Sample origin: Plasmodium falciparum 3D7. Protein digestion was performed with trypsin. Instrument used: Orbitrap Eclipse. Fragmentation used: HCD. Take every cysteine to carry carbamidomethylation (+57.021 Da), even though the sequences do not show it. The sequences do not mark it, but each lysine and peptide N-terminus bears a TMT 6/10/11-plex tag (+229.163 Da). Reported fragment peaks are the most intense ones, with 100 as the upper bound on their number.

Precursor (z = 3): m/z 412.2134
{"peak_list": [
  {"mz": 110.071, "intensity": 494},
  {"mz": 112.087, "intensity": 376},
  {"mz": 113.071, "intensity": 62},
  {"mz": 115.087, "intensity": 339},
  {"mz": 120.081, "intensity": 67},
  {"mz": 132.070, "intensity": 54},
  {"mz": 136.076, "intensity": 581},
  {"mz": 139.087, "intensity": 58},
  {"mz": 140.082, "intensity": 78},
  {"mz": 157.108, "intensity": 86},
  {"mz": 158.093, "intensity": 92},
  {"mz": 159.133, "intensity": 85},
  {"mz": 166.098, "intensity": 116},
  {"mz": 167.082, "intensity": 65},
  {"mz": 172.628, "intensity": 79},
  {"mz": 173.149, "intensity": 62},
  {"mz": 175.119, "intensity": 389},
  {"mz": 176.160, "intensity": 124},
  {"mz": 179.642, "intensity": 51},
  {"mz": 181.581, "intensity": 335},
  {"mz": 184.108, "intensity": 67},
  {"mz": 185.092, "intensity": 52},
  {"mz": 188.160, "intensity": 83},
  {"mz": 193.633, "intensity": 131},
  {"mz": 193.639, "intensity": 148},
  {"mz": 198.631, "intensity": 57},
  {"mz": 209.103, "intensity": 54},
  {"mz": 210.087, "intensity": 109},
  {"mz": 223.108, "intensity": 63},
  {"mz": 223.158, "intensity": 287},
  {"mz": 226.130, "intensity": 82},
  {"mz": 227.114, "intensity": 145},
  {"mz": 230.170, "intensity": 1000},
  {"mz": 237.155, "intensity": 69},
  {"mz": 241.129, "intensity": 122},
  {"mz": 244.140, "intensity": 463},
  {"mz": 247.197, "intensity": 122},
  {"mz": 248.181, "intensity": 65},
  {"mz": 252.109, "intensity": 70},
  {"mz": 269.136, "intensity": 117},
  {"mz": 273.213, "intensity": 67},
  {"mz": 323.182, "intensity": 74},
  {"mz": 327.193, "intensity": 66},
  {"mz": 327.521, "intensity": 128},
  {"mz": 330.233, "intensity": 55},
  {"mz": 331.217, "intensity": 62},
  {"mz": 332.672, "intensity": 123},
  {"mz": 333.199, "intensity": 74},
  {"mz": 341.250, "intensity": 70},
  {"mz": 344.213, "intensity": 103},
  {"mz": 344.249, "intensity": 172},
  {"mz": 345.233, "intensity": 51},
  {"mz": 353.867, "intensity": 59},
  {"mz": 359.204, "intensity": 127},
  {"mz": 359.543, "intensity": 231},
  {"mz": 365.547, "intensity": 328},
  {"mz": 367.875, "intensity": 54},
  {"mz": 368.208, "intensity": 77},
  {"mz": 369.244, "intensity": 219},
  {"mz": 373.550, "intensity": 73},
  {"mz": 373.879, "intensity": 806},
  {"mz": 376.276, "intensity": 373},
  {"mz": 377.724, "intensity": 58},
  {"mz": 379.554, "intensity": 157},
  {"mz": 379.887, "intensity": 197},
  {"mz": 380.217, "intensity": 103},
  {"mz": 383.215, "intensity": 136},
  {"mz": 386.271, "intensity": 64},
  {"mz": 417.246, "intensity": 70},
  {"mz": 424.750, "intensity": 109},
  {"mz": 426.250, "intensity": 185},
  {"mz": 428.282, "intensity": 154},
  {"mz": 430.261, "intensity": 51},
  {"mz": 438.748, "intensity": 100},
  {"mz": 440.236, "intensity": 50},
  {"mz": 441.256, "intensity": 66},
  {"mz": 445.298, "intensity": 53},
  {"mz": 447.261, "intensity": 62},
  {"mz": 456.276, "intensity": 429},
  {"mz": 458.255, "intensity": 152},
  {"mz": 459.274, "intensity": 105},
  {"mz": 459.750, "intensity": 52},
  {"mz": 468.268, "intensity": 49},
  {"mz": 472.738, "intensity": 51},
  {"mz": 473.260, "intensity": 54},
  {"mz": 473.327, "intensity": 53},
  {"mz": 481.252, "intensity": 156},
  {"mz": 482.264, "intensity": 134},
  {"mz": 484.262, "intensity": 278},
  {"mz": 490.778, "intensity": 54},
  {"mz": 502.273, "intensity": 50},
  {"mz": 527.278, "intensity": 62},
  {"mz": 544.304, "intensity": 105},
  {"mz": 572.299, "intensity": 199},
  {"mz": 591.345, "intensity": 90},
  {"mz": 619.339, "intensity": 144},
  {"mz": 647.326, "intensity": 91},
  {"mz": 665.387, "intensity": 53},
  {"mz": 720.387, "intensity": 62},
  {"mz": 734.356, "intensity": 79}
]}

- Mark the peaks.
  230.170 -> cleaved tag; 136.076 -> imm(Y); 244.140 -> y2-H3PO4; 456.276 -> b2-NH3; 175.119 -> y1; 112.087 -> imm(R-NH3); 379.887 -> precursor-H3PO4(3+) isotope; 379.554 -> precursor-H3PO4(3+); 193.639 -> b1(2+); 619.339 -> b3-NH3; 438.748 -> b5-NH3(2+); 158.093 -> y1-NH3; 157.108 -> y1-H2O; 237.155 -> b2(2+); 386.271 -> b1; 447.261 -> b5(2+); 720.387 -> b4-NH3

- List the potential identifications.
  RSYTRS[Phospho]R 0.85 or other 0.15

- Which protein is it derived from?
  Serine/arginine-rich splicing factor 1 (PF3D7_0517300, Q8I3T5), residues 217 to 223.